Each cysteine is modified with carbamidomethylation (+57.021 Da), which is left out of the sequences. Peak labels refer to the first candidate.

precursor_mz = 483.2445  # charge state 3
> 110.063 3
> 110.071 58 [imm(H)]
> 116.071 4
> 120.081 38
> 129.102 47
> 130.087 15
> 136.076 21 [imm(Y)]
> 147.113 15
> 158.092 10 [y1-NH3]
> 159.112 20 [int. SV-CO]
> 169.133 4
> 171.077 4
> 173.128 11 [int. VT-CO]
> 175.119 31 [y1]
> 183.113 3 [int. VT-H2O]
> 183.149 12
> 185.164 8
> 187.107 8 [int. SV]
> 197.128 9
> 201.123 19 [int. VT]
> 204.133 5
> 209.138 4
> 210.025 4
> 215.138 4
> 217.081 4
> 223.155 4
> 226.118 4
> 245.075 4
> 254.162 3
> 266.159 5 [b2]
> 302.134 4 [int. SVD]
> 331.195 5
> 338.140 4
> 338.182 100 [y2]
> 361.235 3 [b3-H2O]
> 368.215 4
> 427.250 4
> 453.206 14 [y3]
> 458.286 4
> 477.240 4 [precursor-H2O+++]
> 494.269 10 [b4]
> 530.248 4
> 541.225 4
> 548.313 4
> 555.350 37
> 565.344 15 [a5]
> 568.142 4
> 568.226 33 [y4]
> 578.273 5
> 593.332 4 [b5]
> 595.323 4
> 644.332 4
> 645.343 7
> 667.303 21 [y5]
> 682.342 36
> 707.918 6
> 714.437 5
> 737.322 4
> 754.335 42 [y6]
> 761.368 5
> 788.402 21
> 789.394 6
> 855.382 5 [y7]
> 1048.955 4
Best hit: HKLDVTSVDDYR (0.98)
Modifications: none
Chemical formula: C62H98N18O22
Calculated monoisotopic mass: 1446.7103 Da
Share of listed intensity explained: 54%
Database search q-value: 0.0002
Source protein: T-complex protein 1 subunit epsilon (409825, A0A7M7R401)
Species: Apis mellifera
Observed mass: 1446.712 Da

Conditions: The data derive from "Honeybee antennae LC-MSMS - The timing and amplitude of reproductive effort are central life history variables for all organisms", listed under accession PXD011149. Species sampled: Apis mellifera. Digestion: trypsin. Acquired on Q Exactive.